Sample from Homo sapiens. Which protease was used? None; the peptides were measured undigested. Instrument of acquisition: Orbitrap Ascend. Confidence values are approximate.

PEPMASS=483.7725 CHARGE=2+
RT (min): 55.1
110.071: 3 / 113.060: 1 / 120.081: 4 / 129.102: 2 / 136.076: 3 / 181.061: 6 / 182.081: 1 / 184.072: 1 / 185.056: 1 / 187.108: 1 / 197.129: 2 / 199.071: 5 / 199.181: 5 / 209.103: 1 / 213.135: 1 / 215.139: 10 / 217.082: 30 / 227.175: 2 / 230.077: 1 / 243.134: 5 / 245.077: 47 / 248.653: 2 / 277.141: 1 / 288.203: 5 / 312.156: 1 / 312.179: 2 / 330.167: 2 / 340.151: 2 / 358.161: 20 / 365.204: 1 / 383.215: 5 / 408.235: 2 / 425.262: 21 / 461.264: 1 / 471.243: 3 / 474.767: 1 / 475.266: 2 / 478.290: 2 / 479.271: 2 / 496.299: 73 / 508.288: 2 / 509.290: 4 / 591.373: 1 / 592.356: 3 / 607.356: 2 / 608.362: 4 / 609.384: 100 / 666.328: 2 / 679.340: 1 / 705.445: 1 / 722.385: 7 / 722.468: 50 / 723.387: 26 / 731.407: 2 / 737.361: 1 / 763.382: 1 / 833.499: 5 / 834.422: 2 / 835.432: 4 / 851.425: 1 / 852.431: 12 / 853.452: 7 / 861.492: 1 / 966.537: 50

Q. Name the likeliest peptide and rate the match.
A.
  DEILAHRL, probability 99%

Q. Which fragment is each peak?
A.
288.203 → y2
425.262 → y3
496.299 → y4
248.653 → y4 2+
609.384 → y5
722.468 → y6
245.077 → b2
358.161 → b3
471.243 → b4
679.340 → b6
408.235 → y3-NH3
478.290 → y4-H2O
479.271 → y4-NH3
592.356 → y5-NH3
705.445 → y6-NH3
833.499 → y7-H2O
340.151 → b3-H2O
217.082 → a2
330.167 → a3
474.767 → parent-H2O 2+
966.537 → parent
199.181 → internal IL-CO
209.103 → internal AH
227.175 → internal IL
365.204 → internal AHR
110.071 → imm(H)
Likely co-fragmented peptide: LEDVVRAY, 2+, precursor 482.76. Ions: y1 182.081, b2 243.134, y4 508.288, y5 607.356, y6 722.385, y7 851.425